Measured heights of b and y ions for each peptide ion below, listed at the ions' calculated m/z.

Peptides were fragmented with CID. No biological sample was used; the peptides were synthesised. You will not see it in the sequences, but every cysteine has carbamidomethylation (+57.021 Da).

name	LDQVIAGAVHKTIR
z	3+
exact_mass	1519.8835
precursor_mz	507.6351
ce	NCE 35
No.	m/z	int	Annotation
1	175.1190	1.0	y1
2	195.1290	0.1	y3^2
3	229.1183	13.6	b2
4	259.1765	0.3	y4^2
5	288.2030	0.3	y2
6	327.7059	2.3	y5^2
7	357.1768	19.2	b3
8	377.2401	2.7	y6^2
9	389.2507	2.8	y3
10	412.7587	3.8	y7^2
11	441.2694	42.5	y8^2
12	456.2453	19.2	b4
13	476.7880	63.7	y9^2
14	502.7798	0.3	b10^2
15	517.3456	1.9	y4
16	533.3300	100.0	y10^2
17	566.8273	1.3	b11^2
18	569.3293	7.7	b5
19	582.8642	52.5	y11^2
20	617.3511	0.4	b12^2
21	640.3665	7.0	b6
22	646.8935	56.2	y12^2
23	654.4045	2.8	y5
24	673.8932	0.6	b13^2
25	697.3879	1.4	b7
26	704.4070	40.1	y13^2
27	753.4730	0.9	y6
28	768.4250	0.5	b8
29	824.5101	0.1	y7
30	867.4935	0.5	b9
31	881.5316	1.2	y8
32	952.5687	0.5	y9
33	1004.5524	0.1	b10
34	1065.6527	0.2	y10
35	1132.6473	0.1	b11

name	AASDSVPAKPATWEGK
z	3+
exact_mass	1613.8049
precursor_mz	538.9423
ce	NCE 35
No.	m/z	int	Annotation
1	167.0921	0.1	y3^2
2	204.1343	1.8	y2
3	230.1135	0.7	b3
4	260.1317	0.1	y4^2
5	333.1768	0.1	y3
6	345.1405	0.9	b4
7	346.1741	0.2	y6^2
8	394.7005	4.9	y7^2
9	414.2165	0.8	b9^2
10	432.1725	0.7	b5
11	458.7480	1.1	y8^2
12	462.7429	0.1	b10^2
13	494.2665	0.3	y9^2
14	498.2614	0.3	b11^2
15	531.2409	2.3	b6
16	542.7929	7.1	y10^2
17	548.7853	0.1	b12^2
18	592.3271	5.1	y11^2
19	620.3038	0.7	y5
20	628.2937	0.1	b7
21	635.8431	9.8	y12^2
22	641.8250	0.1	b13^2
23	691.3409	0.3	y6
24	693.3566	8.7	y13^2
25	699.3308	0.3	b8
26	706.3463	0.6	b14^2
27	734.8570	0.1	b15^2
28	736.8726	100.0	y14^2
29	772.3912	4.0	y15^2
30	788.3937	5.8	y7
31	827.4258	0.2	b9
32	916.4887	0.2	y8
33	987.5258	0.1	y9
34	995.5156	0.1	b11
35	1084.5786	0.1	y10
36	1096.5634	0.1	b12
37	1183.6470	0.1	y11
38	1270.6790	0.1	y12
39	1282.6426	0.1	b13

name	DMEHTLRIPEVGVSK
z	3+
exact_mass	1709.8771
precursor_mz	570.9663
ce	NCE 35
No.	m/z	int	Annotation
1	167.1103	0.1	y3^2
2	234.1448	7.1	y2
3	245.1552	0.4	y5^2
4	247.0747	8.3	b2
5	307.6156	0.2	b5^2
6	333.2133	0.8	y3
7	358.2029	13.9	y7^2
8	364.1576	0.1	b6^2
9	376.1173	4.4	b3
10	390.2347	3.8	y4
11	442.2082	46.4	b7^2
12	489.3031	34.8	y5
13	492.7955	11.5	y9^2
14	498.7502	31.7	b8^2
15	513.1762	11.0	b4
16	547.2766	4.9	b9^2
17	549.3375	33.2	y10^2
18	599.8613	62.3	y11^2
19	611.7979	15.3	b10^2
20	614.2239	6.0	b5
21	618.3457	3.5	y6
22	661.3321	7.3	b11^2
23	668.3908	100.0	y12^2
24	689.8428	33.1	b12^2
25	715.3985	43.4	y7
26	727.3079	3.2	b6
27	732.9121	94.5	y13^2
28	739.3770	23.7	b13^2
29	782.8931	21.1	b14^2
30	798.4323	0.9	y14^2
31	828.4825	6.7	y8
32	883.4091	3.9	b7
33	984.5837	0.1	y9
34	996.4931	10.3	b8
35	1093.5459	0.1	b9
36	1097.6677	0.3	y10
37	1198.7155	0.6	y11
38	1222.5885	0.7	b10
39	1321.6569	0.1	b11
40	1335.7743	0.1	y12
41	1378.6783	0.8	b12

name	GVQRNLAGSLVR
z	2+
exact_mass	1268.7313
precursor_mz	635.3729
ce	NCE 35
No.	m/z	int	Annotation
1	274.1874	6.3	y2
2	285.1557	7.7	b3
3	358.2267	0.9	y7^2
4	370.2141	5.7	b7^2
5	387.2714	6.9	y3
6	415.2481	0.9	y8^2
7	441.2568	20.1	b4
8	442.2408	8.3	b9^2
9	474.3035	12.8	y4
10	493.2987	12.0	y9^2
11	498.7829	4.3	b10^2
12	531.3250	67.9	y5
13	555.2997	12.8	b5
14	557.3280	9.8	y10^2
15	602.3621	100.0	y6
16	668.3839	11.9	b6
17	715.4461	39.5	y7
18	739.4210	28.1	b7
19	796.4424	13.8	b8
20	829.4890	89.0	y8
21	883.4744	28.1	b9
22	985.5901	1.8	y9
23	996.5585	51.3	b10
24	1095.6270	90.7	b11
25	1113.6487	11.5	y10
26	1212.7172	0.1	y11